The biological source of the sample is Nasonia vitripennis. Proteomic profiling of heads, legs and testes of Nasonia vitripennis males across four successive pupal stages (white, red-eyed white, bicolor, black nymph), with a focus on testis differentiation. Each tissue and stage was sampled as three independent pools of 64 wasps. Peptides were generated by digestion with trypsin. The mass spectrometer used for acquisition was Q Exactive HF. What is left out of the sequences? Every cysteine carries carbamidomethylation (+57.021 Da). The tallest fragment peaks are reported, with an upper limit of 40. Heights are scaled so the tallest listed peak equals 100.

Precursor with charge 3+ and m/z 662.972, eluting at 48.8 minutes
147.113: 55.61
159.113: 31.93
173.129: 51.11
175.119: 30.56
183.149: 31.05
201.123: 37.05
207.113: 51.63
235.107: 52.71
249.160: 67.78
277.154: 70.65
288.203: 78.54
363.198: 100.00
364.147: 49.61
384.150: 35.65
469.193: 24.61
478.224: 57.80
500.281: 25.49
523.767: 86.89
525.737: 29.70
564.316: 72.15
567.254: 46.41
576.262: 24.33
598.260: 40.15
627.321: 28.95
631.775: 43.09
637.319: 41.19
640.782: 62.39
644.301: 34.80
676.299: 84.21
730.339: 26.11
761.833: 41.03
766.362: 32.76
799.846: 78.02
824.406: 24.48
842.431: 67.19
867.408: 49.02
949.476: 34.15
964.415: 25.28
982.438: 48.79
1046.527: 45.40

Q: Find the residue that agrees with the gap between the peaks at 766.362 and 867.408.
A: The observed gap, 101.046, agrees with the residue mass of threonine (T), 101.048.

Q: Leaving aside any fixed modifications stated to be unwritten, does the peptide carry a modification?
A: No modification to report.

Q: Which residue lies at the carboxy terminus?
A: Lysine, K.

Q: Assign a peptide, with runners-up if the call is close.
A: LNHYVAGSYDTEEDFVK (0.99)

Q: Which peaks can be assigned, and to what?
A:
m/z 147.113: y1
m/z 867.408: y7
m/z 982.438: y8
m/z 637.319: y5
m/z 766.362: y6
m/z 627.321: b5
m/z 730.339: y13^2
m/z 964.415: y8-18
m/z 824.406: b8-18

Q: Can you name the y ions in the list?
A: y1, y5, y6, y7, y8 and y13.

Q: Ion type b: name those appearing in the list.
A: b5.